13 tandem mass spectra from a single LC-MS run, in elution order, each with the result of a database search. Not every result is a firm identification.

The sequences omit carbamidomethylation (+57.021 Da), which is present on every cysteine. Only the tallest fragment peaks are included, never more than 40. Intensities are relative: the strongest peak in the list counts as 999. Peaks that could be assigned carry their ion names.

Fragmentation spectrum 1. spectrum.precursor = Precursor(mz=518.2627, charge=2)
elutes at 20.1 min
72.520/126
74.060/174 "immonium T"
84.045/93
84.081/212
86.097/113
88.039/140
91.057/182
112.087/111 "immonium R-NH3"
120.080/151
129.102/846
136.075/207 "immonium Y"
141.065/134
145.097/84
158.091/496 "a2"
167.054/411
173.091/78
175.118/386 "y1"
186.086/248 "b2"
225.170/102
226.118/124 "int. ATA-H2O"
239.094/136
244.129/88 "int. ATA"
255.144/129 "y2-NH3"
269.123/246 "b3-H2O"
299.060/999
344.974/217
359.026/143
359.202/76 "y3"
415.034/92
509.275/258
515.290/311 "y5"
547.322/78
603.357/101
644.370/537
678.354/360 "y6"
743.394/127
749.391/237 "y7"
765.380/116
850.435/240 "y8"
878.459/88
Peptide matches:
1) NATAYGVSPR - 99%
Modifications: none | Protein's organism: Nitrospira moscoviensis | Observed mass: 1034.511 Da

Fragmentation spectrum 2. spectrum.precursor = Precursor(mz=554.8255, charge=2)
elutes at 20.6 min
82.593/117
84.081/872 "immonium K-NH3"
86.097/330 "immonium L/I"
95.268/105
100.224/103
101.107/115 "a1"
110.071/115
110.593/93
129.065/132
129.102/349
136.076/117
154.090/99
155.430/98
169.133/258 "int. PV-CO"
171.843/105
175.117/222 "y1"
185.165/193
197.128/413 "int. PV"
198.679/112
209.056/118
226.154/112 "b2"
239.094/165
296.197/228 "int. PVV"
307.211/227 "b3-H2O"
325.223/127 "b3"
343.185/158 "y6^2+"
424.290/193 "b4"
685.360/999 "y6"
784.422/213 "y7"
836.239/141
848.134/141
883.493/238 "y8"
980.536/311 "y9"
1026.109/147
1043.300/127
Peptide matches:
1) KPVVPGDQLR - 99%
Modifications: none | Protein's organism: Nitrospira moscoviensis | Observed mass: 1107.636 Da

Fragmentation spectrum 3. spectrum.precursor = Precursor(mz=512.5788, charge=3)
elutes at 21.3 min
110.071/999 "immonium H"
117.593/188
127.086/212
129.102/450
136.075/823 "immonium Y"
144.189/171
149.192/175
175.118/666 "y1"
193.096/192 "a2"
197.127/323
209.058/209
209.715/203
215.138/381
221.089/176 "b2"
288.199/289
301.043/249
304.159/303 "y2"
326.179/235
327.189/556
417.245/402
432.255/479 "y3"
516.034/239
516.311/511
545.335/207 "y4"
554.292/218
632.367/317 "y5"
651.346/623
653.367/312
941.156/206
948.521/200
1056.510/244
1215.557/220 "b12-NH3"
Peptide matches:
1) YGGHAMTDASLKER - 90%
Modifications: none | Protein's organism: Nitrospira moscoviensis | Observed mass: 1534.715 Da

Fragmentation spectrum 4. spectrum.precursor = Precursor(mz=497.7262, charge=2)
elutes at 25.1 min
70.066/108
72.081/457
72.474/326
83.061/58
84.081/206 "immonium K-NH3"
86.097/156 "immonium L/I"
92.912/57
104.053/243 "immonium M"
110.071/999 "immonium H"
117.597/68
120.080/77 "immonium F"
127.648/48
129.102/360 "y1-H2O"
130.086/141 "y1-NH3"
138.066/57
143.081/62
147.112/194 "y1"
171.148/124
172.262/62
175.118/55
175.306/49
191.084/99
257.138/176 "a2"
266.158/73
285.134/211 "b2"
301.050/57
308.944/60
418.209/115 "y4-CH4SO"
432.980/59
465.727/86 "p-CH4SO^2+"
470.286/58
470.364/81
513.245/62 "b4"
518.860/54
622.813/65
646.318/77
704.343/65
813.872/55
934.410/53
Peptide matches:
1) HFLDM[+15.9949]GMK - 55%
2) HFLDMGM[+15.9949]K - 35%
Too few site-determining ions to place the modification firmly.
Protein's organism: Nitrospira moscoviensis | Observed mass: 993.438 Da

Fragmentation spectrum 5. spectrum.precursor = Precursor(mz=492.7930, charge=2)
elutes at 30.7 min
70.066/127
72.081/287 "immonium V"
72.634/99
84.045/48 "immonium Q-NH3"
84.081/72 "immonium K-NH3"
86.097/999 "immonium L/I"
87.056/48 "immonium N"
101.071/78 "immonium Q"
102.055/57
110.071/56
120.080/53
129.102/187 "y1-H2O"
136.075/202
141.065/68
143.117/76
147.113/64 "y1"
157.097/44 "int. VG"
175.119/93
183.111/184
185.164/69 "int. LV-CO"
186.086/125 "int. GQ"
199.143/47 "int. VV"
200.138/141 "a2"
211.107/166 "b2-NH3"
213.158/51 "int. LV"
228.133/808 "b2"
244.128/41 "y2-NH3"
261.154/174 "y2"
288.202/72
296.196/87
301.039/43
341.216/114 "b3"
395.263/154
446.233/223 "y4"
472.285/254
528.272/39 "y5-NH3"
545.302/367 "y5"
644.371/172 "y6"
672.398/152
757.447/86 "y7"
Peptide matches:
1) LNLVVGQNK - 99%
Modifications: none | Protein's organism: Nitrospira moscoviensis | Observed mass: 983.571 Da

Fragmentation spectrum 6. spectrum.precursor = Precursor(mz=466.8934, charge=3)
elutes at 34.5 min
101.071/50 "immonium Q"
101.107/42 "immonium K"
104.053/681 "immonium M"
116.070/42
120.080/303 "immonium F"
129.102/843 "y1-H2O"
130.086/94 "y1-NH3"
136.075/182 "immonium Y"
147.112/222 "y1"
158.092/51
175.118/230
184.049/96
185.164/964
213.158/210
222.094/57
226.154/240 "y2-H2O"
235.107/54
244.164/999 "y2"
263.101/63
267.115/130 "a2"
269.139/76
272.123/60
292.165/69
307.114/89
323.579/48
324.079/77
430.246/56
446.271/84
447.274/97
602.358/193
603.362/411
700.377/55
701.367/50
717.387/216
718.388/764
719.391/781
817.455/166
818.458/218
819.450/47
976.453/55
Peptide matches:
1) MYKDQGADFVPK - 60%
2) none of these - 40%
Observed mass: 1397.658 Da

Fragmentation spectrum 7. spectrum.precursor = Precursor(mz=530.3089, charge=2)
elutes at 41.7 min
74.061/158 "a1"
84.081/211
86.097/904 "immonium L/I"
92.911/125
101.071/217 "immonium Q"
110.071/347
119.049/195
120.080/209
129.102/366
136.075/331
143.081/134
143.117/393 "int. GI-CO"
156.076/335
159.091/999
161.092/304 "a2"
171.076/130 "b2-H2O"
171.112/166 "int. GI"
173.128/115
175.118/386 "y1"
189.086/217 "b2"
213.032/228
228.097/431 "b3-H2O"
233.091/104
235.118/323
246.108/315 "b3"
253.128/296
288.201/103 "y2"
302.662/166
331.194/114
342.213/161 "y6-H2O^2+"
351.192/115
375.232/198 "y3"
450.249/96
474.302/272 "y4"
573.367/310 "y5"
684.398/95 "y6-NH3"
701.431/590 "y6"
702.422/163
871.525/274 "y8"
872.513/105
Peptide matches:
1) TSGIQVVSLR - 99%
Modifications: none | Protein's organism: Nitrospira moscoviensis | Observed mass: 1058.603 Da

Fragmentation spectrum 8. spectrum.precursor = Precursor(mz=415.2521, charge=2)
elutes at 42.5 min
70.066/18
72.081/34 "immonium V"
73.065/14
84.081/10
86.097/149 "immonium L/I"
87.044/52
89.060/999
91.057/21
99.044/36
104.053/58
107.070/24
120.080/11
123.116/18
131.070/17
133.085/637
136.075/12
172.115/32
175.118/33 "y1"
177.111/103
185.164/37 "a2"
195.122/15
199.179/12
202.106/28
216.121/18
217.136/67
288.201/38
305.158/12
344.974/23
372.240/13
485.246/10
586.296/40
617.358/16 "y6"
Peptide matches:
1) LVSAARGR - 90%
Modifications: none | Protein's organism: Nitrospira moscoviensis | Observed mass: 828.490 Da

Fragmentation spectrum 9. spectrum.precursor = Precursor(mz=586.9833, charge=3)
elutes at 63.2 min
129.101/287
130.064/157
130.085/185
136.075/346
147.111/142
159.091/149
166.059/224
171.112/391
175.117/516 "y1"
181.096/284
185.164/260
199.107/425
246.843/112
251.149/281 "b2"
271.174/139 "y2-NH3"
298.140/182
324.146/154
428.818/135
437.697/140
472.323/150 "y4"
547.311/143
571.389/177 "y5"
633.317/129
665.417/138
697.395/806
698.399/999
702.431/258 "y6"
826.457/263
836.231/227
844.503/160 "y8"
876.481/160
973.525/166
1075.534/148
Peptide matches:
1) LHVSHDPEAAMVALIR - 90%
Modifications: none | Protein's organism: Nitrospira moscoviensis | Observed mass: 1757.928 Da

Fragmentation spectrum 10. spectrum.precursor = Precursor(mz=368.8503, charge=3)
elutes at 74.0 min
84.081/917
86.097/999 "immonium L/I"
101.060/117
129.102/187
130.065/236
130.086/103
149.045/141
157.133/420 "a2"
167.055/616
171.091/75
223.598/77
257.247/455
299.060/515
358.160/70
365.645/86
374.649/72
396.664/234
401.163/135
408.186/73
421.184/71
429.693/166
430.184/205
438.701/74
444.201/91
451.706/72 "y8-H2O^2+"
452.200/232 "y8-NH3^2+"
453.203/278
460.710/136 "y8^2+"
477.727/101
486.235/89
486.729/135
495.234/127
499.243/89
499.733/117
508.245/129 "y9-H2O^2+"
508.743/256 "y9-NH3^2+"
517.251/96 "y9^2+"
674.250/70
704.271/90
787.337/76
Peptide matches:
1) ALDDAM[+15.9949]PTVR - 60%
2) none of these - 40%
Observed mass: 1103.529 Da

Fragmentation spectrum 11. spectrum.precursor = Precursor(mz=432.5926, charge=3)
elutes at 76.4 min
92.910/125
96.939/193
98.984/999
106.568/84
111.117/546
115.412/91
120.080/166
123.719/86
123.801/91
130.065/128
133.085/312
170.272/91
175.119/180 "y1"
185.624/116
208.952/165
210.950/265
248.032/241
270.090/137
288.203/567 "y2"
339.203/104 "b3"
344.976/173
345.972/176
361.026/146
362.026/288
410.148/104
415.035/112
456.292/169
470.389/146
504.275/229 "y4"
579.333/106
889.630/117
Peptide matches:
1) IPQIAGIVTDLR - 90%
Modifications: none | Protein's organism: Nitrospira moscoviensis | Observed mass: 1294.756 Da

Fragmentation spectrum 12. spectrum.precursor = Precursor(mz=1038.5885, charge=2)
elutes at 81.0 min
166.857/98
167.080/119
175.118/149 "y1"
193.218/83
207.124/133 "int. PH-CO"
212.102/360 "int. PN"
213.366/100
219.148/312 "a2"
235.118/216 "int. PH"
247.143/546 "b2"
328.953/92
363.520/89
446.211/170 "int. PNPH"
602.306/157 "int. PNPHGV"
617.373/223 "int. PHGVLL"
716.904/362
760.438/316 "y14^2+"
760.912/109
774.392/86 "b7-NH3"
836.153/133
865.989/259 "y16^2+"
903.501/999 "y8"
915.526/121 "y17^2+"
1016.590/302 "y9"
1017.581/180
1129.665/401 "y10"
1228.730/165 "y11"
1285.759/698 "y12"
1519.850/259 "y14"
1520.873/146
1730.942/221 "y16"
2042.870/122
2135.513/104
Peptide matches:
1) FVVPNPHGVLLPGQFVTVR - 99%
Modifications: none | Protein's organism: Nitrospira moscoviensis | Observed mass: 2075.162 Da

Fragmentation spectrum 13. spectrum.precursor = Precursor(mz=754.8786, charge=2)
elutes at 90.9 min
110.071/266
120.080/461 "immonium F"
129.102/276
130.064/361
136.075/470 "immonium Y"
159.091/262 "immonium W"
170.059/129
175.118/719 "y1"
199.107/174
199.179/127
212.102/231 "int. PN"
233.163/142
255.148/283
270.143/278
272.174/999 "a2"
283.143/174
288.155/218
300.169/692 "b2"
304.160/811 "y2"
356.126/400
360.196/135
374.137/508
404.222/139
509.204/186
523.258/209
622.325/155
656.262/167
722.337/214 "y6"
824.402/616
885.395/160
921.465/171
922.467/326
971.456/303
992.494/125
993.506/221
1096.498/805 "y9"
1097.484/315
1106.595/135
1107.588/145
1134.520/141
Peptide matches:
1) WLLPNYGVFDER - 99%
Modifications: none | Protein's organism: Nitrospira moscoviensis | Observed mass: 1507.743 Da

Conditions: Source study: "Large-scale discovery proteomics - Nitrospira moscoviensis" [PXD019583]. Species sampled: Nitrospira moscoviensis. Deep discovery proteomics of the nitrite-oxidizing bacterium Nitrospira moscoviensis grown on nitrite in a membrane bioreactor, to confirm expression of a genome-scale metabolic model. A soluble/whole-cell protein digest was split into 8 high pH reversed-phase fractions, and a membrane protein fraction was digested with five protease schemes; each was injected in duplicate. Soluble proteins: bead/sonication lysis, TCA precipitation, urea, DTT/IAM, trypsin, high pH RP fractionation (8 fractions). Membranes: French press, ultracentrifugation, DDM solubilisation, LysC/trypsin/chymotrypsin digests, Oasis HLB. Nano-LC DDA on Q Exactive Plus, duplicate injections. The peptides come from proteins digested with trypsin.